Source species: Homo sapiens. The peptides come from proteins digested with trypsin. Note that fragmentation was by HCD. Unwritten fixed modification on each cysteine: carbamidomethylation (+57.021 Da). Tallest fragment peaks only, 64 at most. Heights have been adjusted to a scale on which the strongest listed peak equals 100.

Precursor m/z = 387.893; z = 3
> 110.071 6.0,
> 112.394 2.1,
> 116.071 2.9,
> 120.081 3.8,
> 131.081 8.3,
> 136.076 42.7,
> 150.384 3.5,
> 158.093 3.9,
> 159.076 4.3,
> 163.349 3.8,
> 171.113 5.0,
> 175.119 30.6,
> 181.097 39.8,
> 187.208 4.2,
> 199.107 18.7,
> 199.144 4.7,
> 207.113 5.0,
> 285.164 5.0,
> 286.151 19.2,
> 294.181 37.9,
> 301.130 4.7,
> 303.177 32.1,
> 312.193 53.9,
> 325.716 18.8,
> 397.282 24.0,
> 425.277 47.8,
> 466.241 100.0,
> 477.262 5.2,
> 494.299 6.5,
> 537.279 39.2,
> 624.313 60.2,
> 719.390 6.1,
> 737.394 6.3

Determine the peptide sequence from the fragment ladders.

The neutral mass is 1160.657 Da for the 3+ precursor at m/z 387.893.

y series (read from the C-terminus; start 19.018, water plus a proton):
y1 175.119: +156.101 = R
y2 303.177: +128.058 = Q
y3 466.241: +163.064 = Y
y4 537.279: +71.038 = A
y5 624.313: +87.034 = S
y6 737.394: +113.081 = L/I
End of the y ladder to MH+: 424.27 = an open gap

Beginning at a proton (1.007), read the b ions from the N-terminus:
b2 199.107: +198.100 = possibly P + T
b3 312.193: +113.086 = L/I
b4 425.277: +113.084 = L/I

The steps fix [gap 198.100]LLLSAYQR, where a mass stands for residues that they leave open. Mass does not tell L from I, so L stands for either.

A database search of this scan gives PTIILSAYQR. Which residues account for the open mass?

The gap of 198.100 is PT, calculated 198.100.
Calculated mass 1160.655 Da; observed 1160.657 Da.

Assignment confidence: secure
Ions assigned: 131.081 -> int SA-CO; 136.076 -> immonium Y; 158.093 -> y1-NH3; 159.076 -> int SA; 171.113 -> a2; 175.119 -> y1; 181.097 -> b2-H2O; 199.107 -> b2; 286.151 -> y2-NH3; 294.181 -> b3-H2O; 303.177 -> y2; 312.193 -> b3; 397.282 -> a4; 425.277 -> b4; 466.241 -> y3; 537.279 -> y4; 624.313 -> y5; 719.390 -> y6-H2O; 737.394 -> y6